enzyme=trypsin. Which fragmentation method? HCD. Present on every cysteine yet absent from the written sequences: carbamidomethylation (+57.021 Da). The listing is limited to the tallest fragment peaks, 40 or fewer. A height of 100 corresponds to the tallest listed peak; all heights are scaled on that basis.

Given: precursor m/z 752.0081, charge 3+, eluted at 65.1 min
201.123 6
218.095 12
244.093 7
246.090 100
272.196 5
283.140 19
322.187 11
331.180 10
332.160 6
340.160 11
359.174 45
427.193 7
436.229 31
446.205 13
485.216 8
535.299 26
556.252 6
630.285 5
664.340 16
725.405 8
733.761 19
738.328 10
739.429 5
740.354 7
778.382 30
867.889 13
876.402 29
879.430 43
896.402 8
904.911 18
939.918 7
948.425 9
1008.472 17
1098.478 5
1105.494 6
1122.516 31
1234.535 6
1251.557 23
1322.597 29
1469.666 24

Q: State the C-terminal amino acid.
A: R = arginine.

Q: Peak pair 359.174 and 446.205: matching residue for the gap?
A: Gap: 87.031 | Match: serine (S) | Residue mass: 87.032

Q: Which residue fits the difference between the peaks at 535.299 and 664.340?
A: The spacing comes out at 129.041. That corresponds to glutamate (E), residue mass 129.043.

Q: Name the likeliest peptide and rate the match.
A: [Carbamyl]-AMLSGPGQFAENETNEVNFR
Match confidence: secure, 99%

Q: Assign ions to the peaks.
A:
mz,ion
322.187,y_2+
436.229,y_3+
535.299,y_4+
664.340,y_5+
778.382,y_6+
879.430,y_7+
1008.472,y_8+
1122.516,y_9+
1251.557,y_10+
1322.597,y_11+
1469.666,y_12+
876.402,y_15++
904.911,y_16++
948.425,y_17++
246.090,b_2+
359.174,b_3+
446.205,b_4+
1105.494,y_9-NH3+
1234.535,y_10-NH3+
867.889,y_15-NH3++
896.402,y_16-NH3++
939.918,y_17-NH3++
485.216,b_5-H2O+
218.095,a_2+
331.180,a_3+
201.123,int(LS)
244.093,int(EN)
283.140,int(PGQ)
340.160,int(GPGQ)
630.285,int(PGQFAE)

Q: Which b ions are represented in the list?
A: b2, b3 and b4.

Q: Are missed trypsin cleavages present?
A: None.